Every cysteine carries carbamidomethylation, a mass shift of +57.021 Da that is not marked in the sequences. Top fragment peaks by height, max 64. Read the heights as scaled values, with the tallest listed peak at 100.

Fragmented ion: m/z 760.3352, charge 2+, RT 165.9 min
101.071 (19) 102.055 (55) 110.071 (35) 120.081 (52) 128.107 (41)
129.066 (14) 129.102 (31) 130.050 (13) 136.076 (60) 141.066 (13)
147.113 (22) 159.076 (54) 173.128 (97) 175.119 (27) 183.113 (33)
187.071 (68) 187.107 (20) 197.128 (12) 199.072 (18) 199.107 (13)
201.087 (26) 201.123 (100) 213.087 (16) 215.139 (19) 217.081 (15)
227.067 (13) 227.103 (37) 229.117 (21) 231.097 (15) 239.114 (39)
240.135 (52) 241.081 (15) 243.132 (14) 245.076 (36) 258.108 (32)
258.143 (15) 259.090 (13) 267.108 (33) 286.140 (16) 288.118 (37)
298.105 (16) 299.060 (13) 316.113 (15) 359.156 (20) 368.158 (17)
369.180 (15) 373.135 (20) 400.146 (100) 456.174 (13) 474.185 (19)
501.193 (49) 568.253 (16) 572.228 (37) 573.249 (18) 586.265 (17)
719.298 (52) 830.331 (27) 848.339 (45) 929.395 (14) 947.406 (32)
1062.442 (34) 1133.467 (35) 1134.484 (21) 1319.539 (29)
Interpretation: VTGEADVEFATHED
Est. probability: 99%
Modifications: none | Share of listed intensity explained: 72% | Neutral mass: 1518.656 Da | Stretches of unproven order: V1-T2, H12-D14
Peak labels: 102.055 -> imm E, 110.071 -> imm H, 120.081 -> imm F, 141.066 -> int TG-H2O, 159.076 -> int TG, 173.128 -> a(2), 183.113 -> b(2)-H2O, 187.071 -> int GE, 201.087 -> int EA, 201.123 -> b(2), 229.117 -> int VE, 239.114 -> int TH, 240.135 -> b(3)-H2O, 245.076 -> y(2)-H2O, 258.108 -> int GEA, 258.143 -> b(3), 267.108 -> int HE, 286.140 -> int ADV, 288.118 -> int TGE, 298.105 -> int EAD-H2O, 316.113 -> int EAD, 359.156 -> int TGEA, 368.158 -> int THE, 369.180 -> b(4)-H2O, 373.135 -> int GEAD, 400.146 -> y(3), 501.193 -> y(4), 572.228 -> y(5), 573.249 -> b(6), 719.298 -> y(6), 830.331 -> y(7)-H2O, 848.339 -> y(7), 929.395 -> y(8)-H2O, 947.406 -> y(8), 1062.442 -> y(9), 1133.467 -> y(10), 1319.539 -> y(12)

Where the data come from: The sample material stems from Homo sapiens. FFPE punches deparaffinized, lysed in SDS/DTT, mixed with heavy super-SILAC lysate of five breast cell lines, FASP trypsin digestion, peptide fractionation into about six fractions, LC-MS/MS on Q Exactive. The sample: material: breast tumour tissue (FFPE) spiked with super-SILAC mix. These are HCD spectra.